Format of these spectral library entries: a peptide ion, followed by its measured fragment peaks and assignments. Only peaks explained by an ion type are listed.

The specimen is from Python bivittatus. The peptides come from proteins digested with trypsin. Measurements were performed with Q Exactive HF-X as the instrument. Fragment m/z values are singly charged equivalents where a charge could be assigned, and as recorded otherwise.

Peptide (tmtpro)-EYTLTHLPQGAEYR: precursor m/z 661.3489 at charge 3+
[1171.587,4] [y10],
[1070.536,6] [y9],
[1049.559,10] [b6],
[1031.548,9] [b6-H2O],
[1021.564,5] [a6],
[933.479,14] [y8],
[912.500,41] [b5],
[894.490,26] [b5-H2O],
[884.504,2] [a5],
[820.395,100] [y7],
[811.453,19] [b4],
[803.369,6] [y7-NH3],
[802.383,2] [y7-H2O],
[723.341,4] [y6],
[698.368,16] [b3],
[680.358,5] [b3-H2O],
[597.321,7] [b2],
[595.284,7] [y5],
[483.221,2] [PQGAE internal],
[434.257,6] [b1],
[354.175,2] [PQGA internal],
[338.182,12] [y2],
[305.214,13] [tag ion],
[258.108,2] [GAE internal],
[251.150,4] [HL internal],
[239.114,3] [TH internal],
[226.119,4] [PQ internal],
[223.155,5] [HL-CO internal],
[211.119,3] [TH-CO internal],
[175.119,14] [y1],
[158.092,3] [y1-NH3],
[136.076,8] [Y immonium],
[110.072,94] [H immonium]
Match confidence: high

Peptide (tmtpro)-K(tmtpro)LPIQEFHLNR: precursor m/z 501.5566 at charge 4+
[2003.210,9] [precursor],
[1317.838,15] [b6],
[1289.845,4] [a6],
[1188.796,11] [b5],
[1160.796,4] [a5],
[1153.611,16] [y9],
[1060.737,31] [b4],
[1056.558,5] [y8],
[1032.742,15] [a4],
[943.474,9] [y7],
[926.450,5] [y7-NH3],
[850.600,100] [b2],
[822.605,9] [a2],
[815.416,17] [y6],
[737.516,40] [b1],
[709.521,3] [a1],
[686.374,25] [y5],
[539.305,42] [y4],
[522.279,3] [y4-NH3],
[402.246,23] [y3],
[305.214,12] [tag ion],
[289.162,7] [y2],
[285.135,6] [FH internal],
[272.135,4] [y2-NH3],
[258.109,3] [QE internal],
[251.150,5] [HL internal],
[223.155,4] [HL-CO internal],
[211.144,3] [LP internal],
[183.149,7] [LP-CO internal],
[175.119,17] [y1],
[158.093,3] [y1-NH3],
[120.081,18] [F immonium],
[110.072,33] [H immonium]
Match confidence: high

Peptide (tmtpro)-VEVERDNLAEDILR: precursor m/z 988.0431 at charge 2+
[1975.075,100] [precursor],
[1800.961,3] [b13],
[1772.969,1] [a13],
[1687.881,2] [b12],
[1574.797,11] [b11],
[1459.771,1] [b10],
[1442.758,2] [y12],
[1214.648,2] [y10],
[1058.547,1] [y9],
[1032.564,3] [b6],
[979.037,2] [precursor-H2O^2],
[761.436,1] [b4],
[533.325,1] [b2],
[516.314,2] [y4],
[404.283,1] [b1],
[401.287,10] [y3],
[175.119,7] [y1]
Match confidence: high